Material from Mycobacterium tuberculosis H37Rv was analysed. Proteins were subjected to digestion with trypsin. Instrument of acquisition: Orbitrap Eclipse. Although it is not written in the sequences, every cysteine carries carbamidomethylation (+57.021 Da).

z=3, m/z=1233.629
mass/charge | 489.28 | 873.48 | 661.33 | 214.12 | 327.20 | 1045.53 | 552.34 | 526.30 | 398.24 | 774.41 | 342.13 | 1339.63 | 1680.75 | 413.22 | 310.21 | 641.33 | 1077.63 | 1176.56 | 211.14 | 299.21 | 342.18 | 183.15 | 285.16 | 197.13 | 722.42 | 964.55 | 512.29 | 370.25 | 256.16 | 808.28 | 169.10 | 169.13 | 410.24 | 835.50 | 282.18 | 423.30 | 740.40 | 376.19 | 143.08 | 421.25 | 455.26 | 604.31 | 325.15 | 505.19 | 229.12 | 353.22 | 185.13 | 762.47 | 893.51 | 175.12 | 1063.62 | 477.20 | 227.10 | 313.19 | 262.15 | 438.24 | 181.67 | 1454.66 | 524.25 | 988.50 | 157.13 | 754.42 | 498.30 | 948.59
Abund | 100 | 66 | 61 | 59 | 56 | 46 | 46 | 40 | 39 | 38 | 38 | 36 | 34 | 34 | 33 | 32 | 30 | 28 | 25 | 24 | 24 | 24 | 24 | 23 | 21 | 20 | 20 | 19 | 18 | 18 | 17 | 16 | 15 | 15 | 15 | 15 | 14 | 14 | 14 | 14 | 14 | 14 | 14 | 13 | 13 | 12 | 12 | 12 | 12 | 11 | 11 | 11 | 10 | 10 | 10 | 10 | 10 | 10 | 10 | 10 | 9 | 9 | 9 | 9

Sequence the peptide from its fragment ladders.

Since the precursor at m/z 1233.629 has charge 3+, its neutral mass is 3697.865 Da.

y ladder (C-terminus first), start = water + proton (19.018):
y1 175.12: +156.10 = R
y2 262.15: +87.03 = S
y3 376.19: +114.04 = N
y4 489.28: +113.09 = L/I
y5 604.31: +115.03 = D
y6 661.33: +57.02 = G
y7 774.41: +113.08 = L/I
y8 873.48: +99.07 = V
y9 988.50: +115.02 = D
y10 1045.53: +57.03 = G
y11 1176.56: +131.03 = M
y12 1339.63: +163.07 = Y
y13 1454.66: +115.03 = D
y15 1680.75: +226.09 = a mass that would fit E + P
The whole peptide (MH+) lies 2018.12 above the last y ion, matching an unread stretch

b series (read from the N-terminus; start 1.007, a proton):
b2 143.08: +142.07 = maybe A + A
b3 214.12: +71.04 = A
b4 327.20: +113.08 = L/I
b5 398.24: +71.04 = A
b6 526.30: +128.06 = Q
b8 722.42: +196.12 = a mass that would fit P + V
b9 835.50: +113.08 = L/I
b10 948.59: +113.09 = L/I
b11 1077.63: +129.04 = E

Joining the ladders at b 1077.63 and y 1680.75: 941.50 = an unread stretch

Sequence with mass gaps: <142.07>ALAQ<196.12>LLE<941.50><226.09>DYMGDVLGDLNSR. L is written for L/I.

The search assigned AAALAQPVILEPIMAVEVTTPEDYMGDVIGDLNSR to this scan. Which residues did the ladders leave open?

142.07: AA, 142.074 by calculation
196.12: PV, 196.121 by calculation
941.50: PIMAVEVTT, 941.489 by calculation
226.09: PE, 226.095 by calculation
Calculated mass 3697.858 Da; observed 3697.865 Da.

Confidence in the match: 0.99
Matched peaks: 143.08: b2, 157.13: int(AL-28), 169.13: int(PV-28), 175.12: y1, 183.15: int(PI-28), 185.13: int(AL), 197.13: int(PV), 211.14: int(PI), 214.12: b3, 227.10: int(EP), 229.12: int(VE), 256.16: int(AAL), 262.15: y2, 299.21: a4, 310.21: int(PVI), 313.19: int(LAQ), 327.20: b4, 342.13: int(PED), 342.18: int(PIM), 370.25: a5, 376.19: y3, 398.24: b5, 410.24: int(LAQP), 413.22: int(PIMA), 423.30: int(PVIL), 489.28: y4, 498.30: a6, 505.19: int(PEDY), 512.29: int(PIMAV), 526.30: b6, 552.34: int(PVILE), 604.31: y5, 641.33: int(PIMAVE), 661.33: y6, 722.42: b8, 774.41: y7, 835.50: b9, 873.48: y8, 948.59: b10, 988.50: y9, 1045.53: y10, 1077.63: b11, 1176.56: y11, 1339.63: y12, 1454.66: y13, 1680.75: y15